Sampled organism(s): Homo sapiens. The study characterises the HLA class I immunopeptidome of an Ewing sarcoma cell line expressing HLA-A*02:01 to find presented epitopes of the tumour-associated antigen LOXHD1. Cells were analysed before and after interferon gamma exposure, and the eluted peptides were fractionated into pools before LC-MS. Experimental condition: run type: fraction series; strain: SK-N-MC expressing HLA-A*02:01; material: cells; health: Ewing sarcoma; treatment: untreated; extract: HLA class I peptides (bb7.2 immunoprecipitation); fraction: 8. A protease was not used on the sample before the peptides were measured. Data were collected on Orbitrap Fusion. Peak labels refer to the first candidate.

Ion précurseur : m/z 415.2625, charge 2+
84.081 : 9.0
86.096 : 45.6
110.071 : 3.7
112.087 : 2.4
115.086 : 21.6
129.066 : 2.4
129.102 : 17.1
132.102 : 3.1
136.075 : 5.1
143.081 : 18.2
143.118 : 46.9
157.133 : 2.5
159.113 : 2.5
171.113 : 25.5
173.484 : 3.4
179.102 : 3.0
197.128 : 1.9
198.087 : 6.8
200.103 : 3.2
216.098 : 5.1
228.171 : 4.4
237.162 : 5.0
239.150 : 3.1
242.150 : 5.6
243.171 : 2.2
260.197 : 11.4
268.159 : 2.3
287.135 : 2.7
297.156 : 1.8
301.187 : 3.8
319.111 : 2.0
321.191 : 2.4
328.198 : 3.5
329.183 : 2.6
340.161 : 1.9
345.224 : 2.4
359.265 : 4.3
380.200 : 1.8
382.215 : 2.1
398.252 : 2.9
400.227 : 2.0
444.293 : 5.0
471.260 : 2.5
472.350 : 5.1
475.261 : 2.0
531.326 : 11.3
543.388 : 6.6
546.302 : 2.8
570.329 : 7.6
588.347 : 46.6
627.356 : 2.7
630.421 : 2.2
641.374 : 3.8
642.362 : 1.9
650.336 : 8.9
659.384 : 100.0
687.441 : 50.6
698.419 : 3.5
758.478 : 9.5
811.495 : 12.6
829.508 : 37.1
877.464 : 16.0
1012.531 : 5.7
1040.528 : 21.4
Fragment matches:
687.441  y7
86.096  immonium L/I
115.086  a2
143.081  b2
260.197  y2
758.478  y8
84.081  immonium K-NH3
570.329  b7
198.087  AGS-H2O internal
543.388  y5
216.098  AGS internal
472.350  y4
359.265  y3
698.419  b8
200.103  b3
132.102  y1
287.135  b4
329.183  GSAI internal
471.260  b6
243.171  y2-NH3
630.421  y6
340.161  b5-H2O
Proposed peptides:
1) AAGSAIVKL (99%)
PTMs: none; Chemical formula: C37H68N10O11; Theoretical neutral mass: 828.5069 Da; From protein: Sister chromatid cohesion protein PDS5 homolog B (PDS5B, Q9NTI5); Location: 881-889; Observed mass: 828.510 Da
Probable second peptide in the scan: GLAGSVRGL (2+), giving b2 171.113, b3 242.150, y3 345.224, y4 444.293, y5 531.326, y6 588.347, b7 641.374, y7 659.384